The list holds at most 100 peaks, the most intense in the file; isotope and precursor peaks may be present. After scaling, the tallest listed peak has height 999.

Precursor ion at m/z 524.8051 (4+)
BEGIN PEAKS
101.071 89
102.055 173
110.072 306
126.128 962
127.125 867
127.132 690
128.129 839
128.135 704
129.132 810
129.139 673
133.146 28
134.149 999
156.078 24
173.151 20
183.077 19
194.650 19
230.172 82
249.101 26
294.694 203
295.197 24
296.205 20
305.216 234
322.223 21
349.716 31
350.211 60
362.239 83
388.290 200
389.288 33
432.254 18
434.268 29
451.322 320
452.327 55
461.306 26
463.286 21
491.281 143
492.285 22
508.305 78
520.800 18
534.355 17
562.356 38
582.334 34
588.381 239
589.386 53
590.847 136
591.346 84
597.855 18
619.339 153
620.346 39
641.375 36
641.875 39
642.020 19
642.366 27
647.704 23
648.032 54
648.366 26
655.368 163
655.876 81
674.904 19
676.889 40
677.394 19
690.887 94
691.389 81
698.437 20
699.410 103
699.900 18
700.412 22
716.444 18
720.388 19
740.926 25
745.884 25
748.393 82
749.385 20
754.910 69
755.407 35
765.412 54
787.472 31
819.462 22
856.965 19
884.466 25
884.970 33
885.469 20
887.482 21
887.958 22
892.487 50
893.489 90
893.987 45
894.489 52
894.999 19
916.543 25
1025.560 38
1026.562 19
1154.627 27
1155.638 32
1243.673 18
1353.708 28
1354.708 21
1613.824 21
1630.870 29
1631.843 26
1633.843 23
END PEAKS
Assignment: (tmtpro)-GEQEK(tmtpro)EAQHK(tmtpro)
Confidence: 99%
Not ruled out: -
Matched intensity: 83%
Neutral mass: 2095.191 Da
Matched peaks:
- y1, 451.322
- y2, 588.381
- y2++, 294.694
- y3, 716.444
- y4, 787.472
- b1, 362.239
- b2, 491.281
- b3, 619.339
- b5++, 590.847
- b6++, 655.368
- b7++, 690.887
- b8++, 754.910
- y3-NH3, 699.410
- y3-NH3++, 350.211
- b5-NH3++, 582.334
- a2, 463.286
- int(EK(tmtpro)), 562.356
- int(EQEK(tmtpro)), 819.462
- imm(Q), 101.071
- imm(E), 102.055
- imm(H), 110.072
- tag ion, 305.216
- tag reporter, 126.128
- tag reporter, 127.125
- tag reporter, 127.132
- tag reporter, 128.129
- tag reporter, 128.135
- tag reporter, 129.132
- tag reporter, 129.139
- tag reporter, 133.146
- tag reporter, 134.149
- y2++ iso1, 295.197
- y1 iso1, 452.327
- b2 iso1, 492.285
- y2 iso1, 589.386
- b5++ iso1, 591.346
- b3 iso1, 620.346
- b7++ iso1, 691.389
- y3-NH3 iso1, 700.412
- b8++ iso1, 755.407

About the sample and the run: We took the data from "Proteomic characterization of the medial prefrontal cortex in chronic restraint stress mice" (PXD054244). Biological source: Mus musculus. Sample conditions: material: medial prefrontal cortex. The enzyme used for digestion was trypsin. The instrument was Orbitrap Fusion Lumos.